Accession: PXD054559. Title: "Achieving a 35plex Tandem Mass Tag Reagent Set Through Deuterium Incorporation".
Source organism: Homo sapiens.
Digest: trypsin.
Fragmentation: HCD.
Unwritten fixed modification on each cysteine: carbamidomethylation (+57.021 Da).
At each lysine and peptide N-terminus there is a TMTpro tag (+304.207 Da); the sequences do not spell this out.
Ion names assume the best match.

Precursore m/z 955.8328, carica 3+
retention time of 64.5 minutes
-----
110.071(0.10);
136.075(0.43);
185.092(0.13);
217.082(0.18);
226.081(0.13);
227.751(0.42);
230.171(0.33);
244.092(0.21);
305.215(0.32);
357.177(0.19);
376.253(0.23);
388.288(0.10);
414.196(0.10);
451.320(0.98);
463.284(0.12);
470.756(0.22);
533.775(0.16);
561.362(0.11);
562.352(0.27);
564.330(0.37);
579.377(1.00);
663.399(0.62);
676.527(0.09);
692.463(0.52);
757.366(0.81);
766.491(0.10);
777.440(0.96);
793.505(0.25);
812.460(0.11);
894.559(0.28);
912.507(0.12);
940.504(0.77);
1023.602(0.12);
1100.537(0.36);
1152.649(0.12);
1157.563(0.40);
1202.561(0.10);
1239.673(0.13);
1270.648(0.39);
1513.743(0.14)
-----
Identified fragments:
y1 +K: 451.32
y2 +Q: 579.38
y3 +I: 692.46
y4 +T: 793.51
y5 +T: 894.56
y6 +E: 1023.60
y7 +E: 1152.65
y8 +S: 1239.67
b1 +A: 376.25
b2 +S: 463.28
b3 +T: 564.33
b4 +V: 663.40
b5 +N: 777.44
b6 +Y: 940.50
b7 +C: 1100.54
b8 +G: 1157.56
b9 +L: 1270.65
b11 +NE: 1513.74
y2-NH3: 562.35
a6: 912.51
internal SE: 217.08
internal NE-H2O: 226.08
internal NE: 244.09
internal LNE: 357.18
internal GLNE: 414.20
immonium Y: 136.08
tag ion: 305.22
Peptide: ASTVNYCGLNEISEETTIQK
P(correct): 0.99
Chemical formula: C110[13C]14H203N27[15N]4O43S | Calculated monoisotopic mass: 2864.4723 Da | Error: +1.5 ppm | Matched intensity: 78% | Protein: Centrosomal protein of 44 kDa (CEP44, Q9C0F1) | Protein positions: 349-368 | Species: Homo sapiens